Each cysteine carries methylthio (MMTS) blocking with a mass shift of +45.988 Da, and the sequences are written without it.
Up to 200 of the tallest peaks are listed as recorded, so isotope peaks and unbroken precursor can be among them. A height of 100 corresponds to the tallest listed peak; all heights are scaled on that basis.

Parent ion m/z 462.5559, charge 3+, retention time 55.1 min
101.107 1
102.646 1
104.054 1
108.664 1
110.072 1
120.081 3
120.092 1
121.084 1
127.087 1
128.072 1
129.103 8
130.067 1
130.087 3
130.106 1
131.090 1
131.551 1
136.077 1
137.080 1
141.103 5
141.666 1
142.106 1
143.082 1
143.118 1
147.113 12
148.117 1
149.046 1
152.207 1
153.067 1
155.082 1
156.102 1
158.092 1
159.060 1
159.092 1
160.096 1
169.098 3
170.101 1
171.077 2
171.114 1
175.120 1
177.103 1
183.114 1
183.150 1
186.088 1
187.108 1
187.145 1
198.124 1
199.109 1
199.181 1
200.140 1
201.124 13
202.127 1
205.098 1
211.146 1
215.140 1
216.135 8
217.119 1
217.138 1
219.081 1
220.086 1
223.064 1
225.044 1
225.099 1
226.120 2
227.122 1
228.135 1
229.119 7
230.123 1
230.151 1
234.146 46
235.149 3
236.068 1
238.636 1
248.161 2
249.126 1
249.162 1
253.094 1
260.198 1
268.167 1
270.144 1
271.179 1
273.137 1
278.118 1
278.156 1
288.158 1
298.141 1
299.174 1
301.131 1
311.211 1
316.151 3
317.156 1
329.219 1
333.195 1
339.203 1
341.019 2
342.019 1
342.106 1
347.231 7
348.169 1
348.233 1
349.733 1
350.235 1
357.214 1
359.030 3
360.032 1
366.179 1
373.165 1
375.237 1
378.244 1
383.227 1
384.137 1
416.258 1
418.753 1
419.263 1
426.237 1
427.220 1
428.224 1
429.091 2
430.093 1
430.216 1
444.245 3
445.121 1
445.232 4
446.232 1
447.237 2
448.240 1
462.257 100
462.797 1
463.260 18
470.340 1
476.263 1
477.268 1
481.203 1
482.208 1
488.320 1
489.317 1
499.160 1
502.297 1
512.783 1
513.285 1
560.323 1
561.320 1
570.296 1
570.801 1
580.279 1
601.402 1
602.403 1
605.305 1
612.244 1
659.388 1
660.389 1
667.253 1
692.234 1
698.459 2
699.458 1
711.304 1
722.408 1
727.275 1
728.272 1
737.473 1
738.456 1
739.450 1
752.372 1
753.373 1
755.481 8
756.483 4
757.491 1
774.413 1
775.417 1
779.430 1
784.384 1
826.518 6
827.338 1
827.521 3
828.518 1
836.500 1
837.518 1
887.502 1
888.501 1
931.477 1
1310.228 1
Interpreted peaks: 147.113: y1 +K, 333.195: y2 +W, 447.237: y3 +N, 560.323: y4 +I, 659.388: y5 +V, 774.413: y6 +D, 887.502: y7 +L, 512.783: y8++ +H, 570.296: y9++ +D, 499.160: b4, 612.244: b5 +L, 727.275: b6 +D, 129.103: y1-H2O, 130.087: y1-NH3, 430.216: y3-NH3, 219.081: a2, 101.107: imm. K, 104.054: imm. M, 110.072: imm. H, 159.092: imm. W, 130.106: y1-H2O isotope, 131.090: y1-NH3 isotope, 148.117: y1 isotope, 160.096: imm. W isotope, 220.086: a2 isotope, 448.240: y3 isotope, 513.285: y8++ isotope, 570.801: y9++ isotope, 660.389: y5 isotope, 728.272: b6 isotope, 775.417: y6 isotope, 888.501: y7 isotope
Best candidate: DMDHLDVINWK (firm)
Chemical formula: C61H92N16O19S
Calculated monoisotopic mass: 1384.6445 Da
Precursor error: +1.0 ppm
Intensity explained: 11%
Source protein: Triacylglycerol lipase 2 (TGL2, P54857)
Species: Saccharomyces cerevisiae
Measured neutral mass: 1384.646 Da

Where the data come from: The analysed material came from Saccharomyces cerevisiae. Experimental condition: material: mitochondria; method: Orbitrap Exploris 480, DDA positive mode. Cleavage enzyme: trypsin.